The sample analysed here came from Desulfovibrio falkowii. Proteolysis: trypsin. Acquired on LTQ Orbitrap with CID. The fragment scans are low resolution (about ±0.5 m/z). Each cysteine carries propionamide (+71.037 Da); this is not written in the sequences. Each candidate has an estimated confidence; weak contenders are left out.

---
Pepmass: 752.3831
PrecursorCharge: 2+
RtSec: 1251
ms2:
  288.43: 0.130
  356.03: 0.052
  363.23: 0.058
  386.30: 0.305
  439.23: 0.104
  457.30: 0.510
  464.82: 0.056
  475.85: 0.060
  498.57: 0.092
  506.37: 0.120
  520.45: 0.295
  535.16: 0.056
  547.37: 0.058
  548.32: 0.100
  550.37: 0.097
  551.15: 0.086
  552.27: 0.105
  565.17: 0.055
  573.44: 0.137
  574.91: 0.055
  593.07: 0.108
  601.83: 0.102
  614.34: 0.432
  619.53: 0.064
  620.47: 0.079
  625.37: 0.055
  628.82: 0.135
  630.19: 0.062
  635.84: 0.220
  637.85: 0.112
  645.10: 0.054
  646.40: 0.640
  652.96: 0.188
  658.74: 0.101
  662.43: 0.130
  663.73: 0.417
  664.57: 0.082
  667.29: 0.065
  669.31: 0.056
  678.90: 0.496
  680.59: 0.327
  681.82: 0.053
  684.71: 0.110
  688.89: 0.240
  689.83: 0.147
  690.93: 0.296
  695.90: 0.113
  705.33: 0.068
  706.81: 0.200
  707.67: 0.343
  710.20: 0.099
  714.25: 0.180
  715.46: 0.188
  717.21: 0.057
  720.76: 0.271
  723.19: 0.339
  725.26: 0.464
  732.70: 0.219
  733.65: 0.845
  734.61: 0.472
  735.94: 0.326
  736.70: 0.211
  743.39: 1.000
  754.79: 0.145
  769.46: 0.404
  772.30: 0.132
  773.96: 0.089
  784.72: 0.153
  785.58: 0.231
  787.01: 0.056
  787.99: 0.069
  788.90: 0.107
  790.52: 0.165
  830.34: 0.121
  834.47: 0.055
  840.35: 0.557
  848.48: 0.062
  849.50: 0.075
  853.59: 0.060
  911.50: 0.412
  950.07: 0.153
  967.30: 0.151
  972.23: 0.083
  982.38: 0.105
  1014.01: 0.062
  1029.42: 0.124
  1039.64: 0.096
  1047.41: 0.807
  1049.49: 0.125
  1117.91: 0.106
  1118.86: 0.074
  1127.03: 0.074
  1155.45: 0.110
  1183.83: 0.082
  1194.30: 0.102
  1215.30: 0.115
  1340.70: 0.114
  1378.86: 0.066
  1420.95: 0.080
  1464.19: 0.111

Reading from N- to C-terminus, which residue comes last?
Arginine, symbol R.

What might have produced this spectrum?
IYTSGAASPAQAPNR (prob. 99%)

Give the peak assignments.
386.30 (y3), 439.23 (y4-H2O), 457.30 (y4), 520.45 (y11++), 593.07 (b6), 614.34 (y13++), 646.40 (b7-H2O), 695.90 (y14++), 743.39 (precursor-H2O++), 830.34 (b9-H2O), 840.35 (y8), 848.48 (b9), 911.50 (y9), 982.38 (y10), 1029.42 (b11-H2O), 1039.64 (y11), 1047.41 (b11)